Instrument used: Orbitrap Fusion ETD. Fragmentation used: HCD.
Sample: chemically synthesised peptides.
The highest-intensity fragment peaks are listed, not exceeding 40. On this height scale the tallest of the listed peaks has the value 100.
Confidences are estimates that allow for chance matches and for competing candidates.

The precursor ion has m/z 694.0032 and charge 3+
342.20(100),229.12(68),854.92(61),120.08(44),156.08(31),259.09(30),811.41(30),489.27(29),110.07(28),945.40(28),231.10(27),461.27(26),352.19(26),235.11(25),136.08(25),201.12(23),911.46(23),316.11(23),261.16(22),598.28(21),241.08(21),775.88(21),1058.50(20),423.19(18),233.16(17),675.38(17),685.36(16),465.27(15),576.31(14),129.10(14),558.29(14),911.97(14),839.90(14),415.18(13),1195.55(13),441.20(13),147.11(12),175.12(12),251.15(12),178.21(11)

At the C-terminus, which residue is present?
The residue is histidine (H).

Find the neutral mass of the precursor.
First m/z − 1.00728, then × 3: 2078.988 Da.

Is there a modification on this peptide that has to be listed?
Yes, list carbamidomethylation on C17.

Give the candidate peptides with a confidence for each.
{"EELSAELLHLSLNTDVC[Carbamidomethyl]H": "99%"}

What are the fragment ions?
110.07 (immonium H), 156.08 (y(1)), 201.12 (int LS), 231.10 (a(2)), 241.08 (b(2)-H2O), 251.15 (int LH), 259.09 (b(2)), 316.11 (y(2)), 415.18 (y(3)), 441.20 (b(4)-H2O), 598.28 (y(10)^2), 811.41 (y(14)^2), 854.92 (y(15)^2), 911.46 (y(16)^2), 911.97 (y(16)^2 13C), 945.40 (y(8)), 1058.50 (y(9)), 1195.55 (y(10))